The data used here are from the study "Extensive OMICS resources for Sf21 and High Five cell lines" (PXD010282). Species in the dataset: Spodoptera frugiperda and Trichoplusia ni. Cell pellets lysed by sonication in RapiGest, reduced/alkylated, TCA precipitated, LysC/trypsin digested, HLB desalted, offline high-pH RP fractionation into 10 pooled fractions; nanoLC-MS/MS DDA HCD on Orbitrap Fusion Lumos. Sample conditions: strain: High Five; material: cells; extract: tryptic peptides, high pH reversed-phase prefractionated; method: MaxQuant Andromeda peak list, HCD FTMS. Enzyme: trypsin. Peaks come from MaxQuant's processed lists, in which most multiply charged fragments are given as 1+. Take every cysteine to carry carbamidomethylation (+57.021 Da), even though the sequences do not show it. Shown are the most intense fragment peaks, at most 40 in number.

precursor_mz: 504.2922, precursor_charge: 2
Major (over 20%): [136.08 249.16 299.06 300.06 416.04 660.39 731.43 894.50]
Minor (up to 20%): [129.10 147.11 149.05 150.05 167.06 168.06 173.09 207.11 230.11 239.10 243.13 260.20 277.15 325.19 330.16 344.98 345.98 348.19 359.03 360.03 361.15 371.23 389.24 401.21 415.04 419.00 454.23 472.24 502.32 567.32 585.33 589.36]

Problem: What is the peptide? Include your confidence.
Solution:
1. LYAASIELK - 0.99

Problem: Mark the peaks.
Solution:
147.11  y1
260.20  y2
389.24  y3
502.32  y4
589.36  y5
660.39  y6
731.43  y7
894.50  y8
277.15  b2
348.19  b3
129.10  y1-18
371.23  y3-18
249.16  a2
230.11  int AAS
243.13  int IE
401.21  int ASIE
136.08  imm(Y)